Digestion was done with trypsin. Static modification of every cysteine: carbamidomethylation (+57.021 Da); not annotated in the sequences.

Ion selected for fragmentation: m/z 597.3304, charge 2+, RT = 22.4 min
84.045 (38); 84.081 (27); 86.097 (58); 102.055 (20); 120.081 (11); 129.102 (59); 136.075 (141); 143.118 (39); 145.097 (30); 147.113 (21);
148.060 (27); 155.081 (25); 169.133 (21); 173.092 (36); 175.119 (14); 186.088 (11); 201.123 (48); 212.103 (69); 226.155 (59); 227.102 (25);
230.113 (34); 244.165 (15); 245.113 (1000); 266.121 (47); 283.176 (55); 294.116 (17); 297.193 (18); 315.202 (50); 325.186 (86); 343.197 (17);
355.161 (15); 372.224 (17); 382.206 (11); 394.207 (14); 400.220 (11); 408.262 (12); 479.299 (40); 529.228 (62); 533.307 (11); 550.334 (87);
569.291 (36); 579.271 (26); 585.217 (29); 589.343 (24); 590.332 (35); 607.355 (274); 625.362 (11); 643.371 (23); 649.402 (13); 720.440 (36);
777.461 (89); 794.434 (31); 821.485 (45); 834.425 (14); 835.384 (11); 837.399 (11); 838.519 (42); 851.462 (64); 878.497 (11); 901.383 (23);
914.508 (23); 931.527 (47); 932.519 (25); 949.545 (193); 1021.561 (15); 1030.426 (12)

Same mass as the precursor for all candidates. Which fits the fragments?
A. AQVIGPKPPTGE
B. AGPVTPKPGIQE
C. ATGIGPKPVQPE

Answer: C
Matched fragment ions of the b and y series: 1 for A, 3 for B and 13 for C.

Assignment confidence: 99%
Peaks accounted for:
- 148.060: y1
- 245.113: y2
- 569.291: y5
- 794.434: y7
- 851.462: y8
- 1021.561: y10
- 173.092: b2
- 230.113: b3
- 343.197: b4
- 400.220: b5
- 625.362: b7
- 821.485: b9
- 949.545: b10
- 227.102: y2-H2O
- 355.161: y3-H2O
- 834.425: y8-NH3
- 155.081: b2-H2O
- 212.103: b3-H2O
- 325.186: b4-H2O
- 382.206: b5-H2O
- 607.355: b7-H2O
- 931.527: b10-H2O
- 932.519: b10-NH3
- 145.097: a2
- 315.202: a4
- 372.224: a5
- 226.155: internal PK
- 283.176: internal GPK
- 550.334: internal PKPVQ
- 84.045: immonium E-H2O
- 84.081: immonium K-NH3
- 86.097: immonium L/I
- 102.055: immonium E